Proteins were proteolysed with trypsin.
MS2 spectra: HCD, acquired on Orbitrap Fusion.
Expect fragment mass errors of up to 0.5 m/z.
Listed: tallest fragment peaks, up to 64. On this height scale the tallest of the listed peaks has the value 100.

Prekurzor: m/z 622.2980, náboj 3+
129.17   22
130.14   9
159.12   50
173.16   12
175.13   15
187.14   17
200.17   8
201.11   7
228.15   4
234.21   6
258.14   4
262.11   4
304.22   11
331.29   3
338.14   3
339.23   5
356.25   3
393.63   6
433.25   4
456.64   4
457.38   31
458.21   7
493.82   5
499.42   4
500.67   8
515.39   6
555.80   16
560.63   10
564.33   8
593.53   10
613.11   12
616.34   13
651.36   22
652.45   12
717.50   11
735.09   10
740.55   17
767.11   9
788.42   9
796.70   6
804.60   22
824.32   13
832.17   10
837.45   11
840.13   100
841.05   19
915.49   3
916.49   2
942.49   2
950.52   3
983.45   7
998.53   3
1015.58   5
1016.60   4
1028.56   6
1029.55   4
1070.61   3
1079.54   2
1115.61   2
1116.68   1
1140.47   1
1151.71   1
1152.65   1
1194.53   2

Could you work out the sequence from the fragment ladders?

Neutral precursor mass: 1863.872 Da, from m/z 622.2980 at charge 3+.

y series, read from the C-terminus, beginning at water plus a proton (19.018):
y1 175.13: +156.11 = R
y2 304.22: +129.09 = E
y3 433.25: +129.03 = E
y4 564.33: +131.08 = M
y5 651.36: +87.03 = S
y6 837.45: +186.09 = W
y7 950.52: +113.07 = L/I
y8 1079.54: +129.02 = E
y9 1194.53: +114.99 = D
Interval from the last y ion to the full peptide (MH+): 670.35 = an unresolved gap

b series, N-terminal end first, starting from the mass of a proton (1.007):
b ion 187.14: +186.13 = a gap that fits W, or A + D, or E + G, or S + V (order open)
b ion 258.14: +71.00 = A
b ion 515.39: +257.25 = a gap that fits A + W, or E + K/Q, or R + T (order open)
b ion 915.49: +400.10 = an unresolved gap
b ion 1028.56: +113.07 = L/I

Between the cleavages of b 515.39 and y 1194.53, by the precursor mass: 155.97 = R

Putting the steps together: [186.13]A[257.25]RDELWSMEER. This is not a full sequence. L is written for L/I.

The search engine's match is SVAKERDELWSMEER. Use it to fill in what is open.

186.13 Da is SV, whose residues add up to 186.100.
257.25 Da is KE, whose residues add up to 257.138.
Peptide mass: 1863.879 Da (calculated).

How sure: 99%
Matched peaks: 175.13 = y1, 304.22 = y2, 433.25 = y3, 564.33 = y4, 651.36 = y5, 837.45 = y6, 950.52 = y7, 1079.54 = y8, 1194.53 = y9, 740.55 = y11++, 804.60 = y12++, 840.13 = y13++, 560.63 = y13+++, 593.53 = y14+++, 187.14 = b2, 258.14 = b3, 515.39 = b5, 915.49 = b8, 1028.56 = b9, 616.34 = precursor-H2O+++, 159.12 = imm. W, 652.45 = y5 13C, 916.49 = b8 13C, 1029.55 = b9 13C